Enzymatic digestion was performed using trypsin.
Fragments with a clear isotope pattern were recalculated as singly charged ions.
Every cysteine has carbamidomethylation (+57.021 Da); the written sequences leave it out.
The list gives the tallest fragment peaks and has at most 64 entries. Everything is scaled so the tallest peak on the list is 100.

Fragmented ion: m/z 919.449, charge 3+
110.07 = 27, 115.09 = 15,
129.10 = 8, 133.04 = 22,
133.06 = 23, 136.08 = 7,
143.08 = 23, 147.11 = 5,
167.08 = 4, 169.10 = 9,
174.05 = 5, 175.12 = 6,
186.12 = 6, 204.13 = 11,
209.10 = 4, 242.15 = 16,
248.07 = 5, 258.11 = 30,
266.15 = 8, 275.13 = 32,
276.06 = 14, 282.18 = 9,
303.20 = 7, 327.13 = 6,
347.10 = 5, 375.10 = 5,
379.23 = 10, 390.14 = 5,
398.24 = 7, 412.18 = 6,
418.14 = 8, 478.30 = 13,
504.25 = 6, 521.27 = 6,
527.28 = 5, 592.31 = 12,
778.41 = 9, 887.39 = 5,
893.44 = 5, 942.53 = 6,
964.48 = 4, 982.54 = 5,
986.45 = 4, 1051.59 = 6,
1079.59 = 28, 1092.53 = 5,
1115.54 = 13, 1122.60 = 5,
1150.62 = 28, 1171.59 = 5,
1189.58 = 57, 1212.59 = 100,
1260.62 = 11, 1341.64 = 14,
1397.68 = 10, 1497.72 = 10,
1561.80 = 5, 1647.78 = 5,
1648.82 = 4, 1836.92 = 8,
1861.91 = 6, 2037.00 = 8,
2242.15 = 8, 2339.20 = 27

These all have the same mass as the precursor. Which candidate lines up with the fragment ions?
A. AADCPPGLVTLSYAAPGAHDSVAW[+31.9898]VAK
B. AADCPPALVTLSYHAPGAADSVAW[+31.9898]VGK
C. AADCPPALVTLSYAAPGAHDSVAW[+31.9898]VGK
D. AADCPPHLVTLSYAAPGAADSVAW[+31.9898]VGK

B fits best. Tally of matched b and y ions: 7 for A, 19 for B, 15 for C and 16 for D.

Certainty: strong
Assignments: {"imm. H": 110.07, "a2": 115.09, "y1-H2O": 129.10, "imm. C(cam)": 133.04, "imm. Y": 136.08, "b2": 143.08, "y1": 147.11, "int. PA": 169.10, "y2-H2O": 186.12, "y2": 204.13, "int. HA": 209.10, "int. DC-CO": 248.07, "b3": 258.11, "int. PPA": 266.15, "int. DC": 276.06, "int. PAL": 282.18, "y3": 303.20, "int. ADC": 347.10, "int. PPAL": 379.23, "a4": 390.14, "int. PGAAD": 412.18, "b4": 418.14, "int. PPALV": 478.30, "y4-NH3": 504.25, "y4": 521.27, "y5": 592.31, "y7": 778.41, "y8": 893.44, "y9": 964.48, "y11": 1092.53, "y12": 1189.58, "y13": 1260.62, "b13-H2O": 1341.64, "y14": 1397.68, "y16": 1647.78, "y18": 1861.91, "y22": 2242.15, "y23": 2339.20}